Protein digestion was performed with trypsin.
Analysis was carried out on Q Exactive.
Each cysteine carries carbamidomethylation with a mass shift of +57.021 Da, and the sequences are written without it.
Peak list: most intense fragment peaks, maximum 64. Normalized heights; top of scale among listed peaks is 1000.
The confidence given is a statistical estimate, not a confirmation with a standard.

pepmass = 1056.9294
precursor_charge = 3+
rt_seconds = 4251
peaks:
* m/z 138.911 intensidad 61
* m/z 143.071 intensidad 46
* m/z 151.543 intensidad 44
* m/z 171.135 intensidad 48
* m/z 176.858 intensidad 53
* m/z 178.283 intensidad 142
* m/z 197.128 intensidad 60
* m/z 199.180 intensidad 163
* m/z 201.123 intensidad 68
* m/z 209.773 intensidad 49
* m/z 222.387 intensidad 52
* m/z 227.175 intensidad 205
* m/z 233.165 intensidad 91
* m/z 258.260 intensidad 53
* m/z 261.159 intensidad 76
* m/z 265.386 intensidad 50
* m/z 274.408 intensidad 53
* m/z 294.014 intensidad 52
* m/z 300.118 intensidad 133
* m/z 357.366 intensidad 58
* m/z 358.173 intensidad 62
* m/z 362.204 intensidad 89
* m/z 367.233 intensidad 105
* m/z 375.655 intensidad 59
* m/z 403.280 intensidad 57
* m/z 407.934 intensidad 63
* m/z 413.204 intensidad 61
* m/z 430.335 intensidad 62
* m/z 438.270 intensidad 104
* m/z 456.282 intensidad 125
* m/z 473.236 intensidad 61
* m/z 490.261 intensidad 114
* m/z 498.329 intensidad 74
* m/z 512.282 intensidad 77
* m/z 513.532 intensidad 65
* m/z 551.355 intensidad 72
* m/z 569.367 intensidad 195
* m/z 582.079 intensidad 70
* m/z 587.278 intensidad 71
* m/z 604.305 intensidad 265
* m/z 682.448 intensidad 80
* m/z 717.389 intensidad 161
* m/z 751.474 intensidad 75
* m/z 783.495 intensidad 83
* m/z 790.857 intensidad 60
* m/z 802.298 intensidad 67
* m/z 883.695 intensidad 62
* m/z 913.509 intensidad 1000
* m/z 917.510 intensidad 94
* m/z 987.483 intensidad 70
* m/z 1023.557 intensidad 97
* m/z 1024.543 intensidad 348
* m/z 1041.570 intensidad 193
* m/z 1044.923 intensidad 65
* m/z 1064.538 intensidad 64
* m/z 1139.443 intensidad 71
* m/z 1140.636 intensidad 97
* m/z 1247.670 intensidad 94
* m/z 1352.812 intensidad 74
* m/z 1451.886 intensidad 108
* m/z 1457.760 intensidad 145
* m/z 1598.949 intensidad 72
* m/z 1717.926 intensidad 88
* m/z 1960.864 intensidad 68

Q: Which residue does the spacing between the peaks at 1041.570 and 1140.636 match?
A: The difference is 99.066, which corresponds to valine (V), residue mass 99.068.

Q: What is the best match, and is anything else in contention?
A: ILLSAAITVNDKLVFITDTVQPVINQGGTK (0.99)

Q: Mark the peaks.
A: int(PV) = 197.128 | a2 = 199.180 | int(LS) = 201.123 | b2 = 227.175 | int(FI-28) = 233.165 | int(FI) = 261.159 | int(NDK) = 358.173 | y4 = 362.204 | int(QPVI) = 438.270 | int(DKLV) = 456.282 | y5-17 = 473.236 | y5 = 490.261 | b5 = 498.329 | y10-18^2 = 512.282 | b6-18 = 551.355 | b6 = 569.367 | y6-17 = 587.278 | y6 = 604.305 | b7 = 682.448 | y7 = 717.389 | b8 = 783.495 | y9 = 913.509 | y10-18 = 1023.557 | y10-17 = 1024.543 | y10 = 1041.570 | y11 = 1140.636 | b13 = 1352.812 | b14 = 1451.886 | y14 = 1457.760 | b15 = 1598.949

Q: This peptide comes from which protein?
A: Uncharacterized lipoprotein YbaY (ybaY, P77717), residues 116 to 145.

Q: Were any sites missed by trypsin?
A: 1 (after K12).